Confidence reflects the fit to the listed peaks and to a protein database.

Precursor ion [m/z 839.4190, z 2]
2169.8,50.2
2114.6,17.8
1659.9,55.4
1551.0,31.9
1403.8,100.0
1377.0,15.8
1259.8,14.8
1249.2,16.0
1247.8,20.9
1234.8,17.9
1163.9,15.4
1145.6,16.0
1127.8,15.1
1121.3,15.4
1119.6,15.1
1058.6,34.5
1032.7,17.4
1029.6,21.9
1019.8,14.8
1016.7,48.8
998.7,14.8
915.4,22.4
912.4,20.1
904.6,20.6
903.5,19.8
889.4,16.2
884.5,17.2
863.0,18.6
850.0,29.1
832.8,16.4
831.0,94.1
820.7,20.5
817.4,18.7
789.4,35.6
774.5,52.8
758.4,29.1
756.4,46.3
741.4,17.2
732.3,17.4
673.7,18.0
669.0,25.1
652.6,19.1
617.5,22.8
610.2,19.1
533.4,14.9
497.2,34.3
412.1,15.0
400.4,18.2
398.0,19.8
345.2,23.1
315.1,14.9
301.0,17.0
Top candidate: TNVEAFIEQLEEKK 0.99
Modifications: none | Chemical formula: C74H120N18O26 | Precursor error: -23.0 ppm | Share of listed intensity explained: 32% | Protein: 2-hydroxyglutaryl-CoA dehydratase, D-component (dnm_025890, A0A975GME0) | Residues: 402-415 | Species: Desulfonema magnum | Order taken from the database: T1-E4, A5-F6
Matched peaks:
- b12, 1403.8
- y6, 774.5
- y8, 1016.7
- y6-18, 756.4
- b5-18, 497.2
- b7-17, 758.4
- b8, 904.6
- y7, 903.5
- y11-18^2, 673.7
- y10, 1234.8
- b9, 1032.7
- b10, 1145.6
- y4, 533.4

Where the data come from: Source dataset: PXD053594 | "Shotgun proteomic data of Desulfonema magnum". Sampled organism(s): Desulfonema magnum str. Montpellier. Recorded for this sample: material: cells; medium: succinate; extract: whole-cell lysate, in-solution tryptic digest (shotgun). Enzyme: trypsin. Instrument used: Bruker Daltonics amaZon series. Fragments were measured at unit resolution, so match them within 0.5 m/z.